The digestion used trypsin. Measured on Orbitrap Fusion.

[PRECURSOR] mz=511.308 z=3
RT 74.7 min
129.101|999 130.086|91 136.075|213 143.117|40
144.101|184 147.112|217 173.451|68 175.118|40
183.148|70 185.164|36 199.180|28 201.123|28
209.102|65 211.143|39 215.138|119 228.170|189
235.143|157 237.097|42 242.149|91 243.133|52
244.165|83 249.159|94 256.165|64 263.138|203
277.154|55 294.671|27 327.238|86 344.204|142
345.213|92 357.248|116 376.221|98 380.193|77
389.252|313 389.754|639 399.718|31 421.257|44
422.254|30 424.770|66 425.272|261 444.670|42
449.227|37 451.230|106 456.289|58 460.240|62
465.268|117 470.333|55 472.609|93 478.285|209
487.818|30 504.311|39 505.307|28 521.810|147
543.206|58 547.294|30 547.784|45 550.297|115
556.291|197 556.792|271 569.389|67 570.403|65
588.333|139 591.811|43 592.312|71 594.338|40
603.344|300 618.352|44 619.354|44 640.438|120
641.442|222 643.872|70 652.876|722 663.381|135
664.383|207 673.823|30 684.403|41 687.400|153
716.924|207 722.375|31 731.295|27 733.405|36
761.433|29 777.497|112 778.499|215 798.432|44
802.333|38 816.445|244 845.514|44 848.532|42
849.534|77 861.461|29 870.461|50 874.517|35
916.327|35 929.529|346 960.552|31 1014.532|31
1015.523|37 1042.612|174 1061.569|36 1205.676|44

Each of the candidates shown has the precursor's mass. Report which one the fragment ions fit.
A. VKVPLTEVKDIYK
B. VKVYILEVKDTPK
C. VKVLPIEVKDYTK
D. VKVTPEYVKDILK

Answer: B, VKVYILEVKDTPK.

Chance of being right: 99%
Interpreted peaks:
y1	147.112
y2	244.165
y3	345.213
y4	460.240
y5	588.333
y5++	294.671
y6	687.400
y6++	344.204
y7	816.445
y8	929.529
y8++	465.268
y9	1042.612
y9++	521.810
y10	1205.676
y10++	603.344
y11++	652.876
y12++	716.924
y12+++	478.285
b2	228.170
b3	327.238
b7	845.514
y1-H2O	129.101
y1-NH3	130.086
y7-H2O	798.432
y7-H2O++	399.718
y10-H2O++	594.338
y11-H2O++	643.872
b2-NH3	211.143
b12-H2O++	684.403
prec-H2O+++	505.307
internal VYI	376.221
immonium Y	136.075